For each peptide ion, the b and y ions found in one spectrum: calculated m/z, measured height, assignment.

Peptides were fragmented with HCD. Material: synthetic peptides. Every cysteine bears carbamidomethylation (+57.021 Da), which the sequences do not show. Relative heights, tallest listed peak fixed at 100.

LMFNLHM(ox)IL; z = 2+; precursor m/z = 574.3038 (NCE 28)
132.10 → 7 (y(1))
245.13 → 49 (b(2))
452.21 → 16 (b(7)++)
529.28 → 23 (y(4))
642.36 → 10 (y(5))
756.41 → 21 (y(6))
903.48 → 100 (y(7))
1016.51 → 11 (b(8))
1034.52 → 28 (y(8))

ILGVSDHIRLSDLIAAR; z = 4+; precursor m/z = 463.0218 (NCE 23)
159.10 → 1 (y(3)++)
175.12 → 1 (y(1))
215.64 → 1 (y(4)++)
227.18 → 7 (b(2))
246.16 → 1 (y(2))
272.18 → 1 (y(5)++)
284.20 → 1 (b(3))
317.19 → 7 (y(3))
422.25 → 1 (y(11)+++)
430.28 → 2 (y(4))
436.24 → 1 (b(12)+++)
460.60 → 1 (y(12)+++)
473.94 → 1 (b(13)+++)
489.61 → 5 (y(13)+++)
496.29 → 1 (b(9)++)
507.81 → 1 (y(9)++)
522.63 → 3 (y(14)+++)
541.64 → 100 (y(15)+++)
543.36 → 1 (y(5))
564.35 → 2 (y(10)++)
579.33 → 49 (y(16)+++)
585.32 → 1 (b(6))
632.88 → 2 (y(11)++)
653.86 → 5 (b(12)++)
658.39 → 1 (y(6))
690.39 → 1 (y(12)++)
710.40 → 6 (b(13)++)
722.38 → 1 (b(7))
733.91 → 8 (y(13)++)
745.42 → 1 (y(7))
766.94 → 1 (b(14)++)
783.44 → 1 (y(14)++)
811.95 → 2 (y(15)++)
858.50 → 1 (y(8))

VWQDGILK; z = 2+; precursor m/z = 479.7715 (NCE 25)
147.11 → 4 (y(1))
260.20 → 4 (y(2))
286.15 → 37 (b(2))
337.20 → 1 (y(6)++)
373.28 → 1 (y(3))
414.21 → 4 (b(3))
430.24 → 27 (y(7)++)
430.30 → 6 (y(4))
529.24 → 1 (b(4))
545.33 → 15 (y(5))
673.39 → 100 (y(6))
699.35 → 1 (b(6))
812.43 → 1 (b(7))
859.47 → 42 (y(7))

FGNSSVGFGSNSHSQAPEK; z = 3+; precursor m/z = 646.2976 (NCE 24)
147.11 → 3 (y(1))
205.10 → 14 (b(2))
319.14 → 12 (b(3))
373.21 → 9 (y(3))
406.17 → 11 (b(4))
444.25 → 2 (y(4))
493.20 → 3 (b(5))
499.24 → 1 (y(9)++)
542.75 → 3 (y(10)++)
571.27 → 20 (y(11)++)
592.27 → 2 (b(6))
644.80 → 17 (y(12)++)
659.34 → 5 (y(6))
673.31 → 100 (y(13)++)
722.84 → 45 (y(14)++)
766.36 → 47 (y(15)++)
796.39 → 1 (y(7))
809.88 → 38 (y(16)++)
866.90 → 20 (y(17)++)
883.43 → 2 (y(8))
895.41 → 32 (y(18)++)
997.47 → 2 (y(9))
1141.52 → 4 (y(11))
1345.61 → 3 (y(13))

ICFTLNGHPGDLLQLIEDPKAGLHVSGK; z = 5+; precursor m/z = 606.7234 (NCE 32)
147.11 → 9 (y(1))
204.13 → 6 (y(2))
264.15 → 2 (y(5)++)
274.12 → 46 (b(2))
291.17 → 25 (y(3))
331.87 → 9 (y(10)+++)
390.23 → 9 (y(4))
413.22 → 1 (y(12)+++)
421.19 → 4 (b(3))
448.77 → 7 (y(9)++)
450.92 → 3 (y(13)+++)
472.23 → 2 (b(8)++)
497.30 → 100 (y(10)++)
522.24 → 4 (b(4))
527.29 → 8 (y(5))
531.30 → 2 (y(15)+++)
554.81 → 10 (y(11)++)
619.33 → 22 (y(12)++)
635.32 → 2 (b(5))
663.32 → 21 (b(12)++)
675.87 → 29 (y(13)++)
696.39 → 7 (y(20)+++)
697.40 → 9 (y(7))
719.86 → 5 (b(13)++)
732.41 → 31 (y(14)++)
761.08 → 3 (y(22)+++)
768.44 → 18 (y(8))
778.40 → 2 (b(21)+++)
783.89 → 4 (b(14)++)
796.44 → 14 (y(15)++)
799.10 → 4 (y(23)+++)
836.79 → 10 (y(24)+++)
840.43 → 3 (b(15)++)
852.99 → 5 (y(16)++)
870.47 → 11 (y(25)+++)
993.58 → 16 (y(10))
1044.08 → 9 (y(20)++)
1108.61 → 3 (y(11))
1212.55 → 2 (b(11))
1237.65 → 4 (y(12))
1325.63 → 4 (b(12))
1350.74 → 2 (y(13))

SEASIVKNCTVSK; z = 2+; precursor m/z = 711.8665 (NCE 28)
147.11 → 17 (y(1))
217.08 → 43 (b(2))
234.14 → 66 (y(2))
288.12 → 28 (b(3))
333.21 → 10 (y(3))
375.15 → 32 (b(4))
418.72 → 2 (y(7)++)
434.26 → 4 (y(4))
468.25 → 6 (y(8)++)
488.24 → 15 (b(5))
524.79 → 12 (y(9)++)
545.76 → 3 (b(10)++)
568.31 → 43 (y(10)++)
587.30 → 11 (b(6))
594.29 → 9 (y(5))
595.30 → 5 (b(11)++)
603.83 → 100 (y(11)++)
638.81 → 2 (b(12)++)
668.35 → 8 (y(12)++)
708.33 → 49 (y(6))
715.40 → 3 (b(7))
829.44 → 5 (b(8))
836.43 → 67 (y(7))
935.50 → 86 (y(8))
989.47 → 4 (b(9))
1048.58 → 22 (y(9))
1090.52 → 9 (b(10))
1135.61 → 21 (y(10))
1189.59 → 16 (b(11))
1206.65 → 17 (y(11))
1276.62 → 8 (b(12))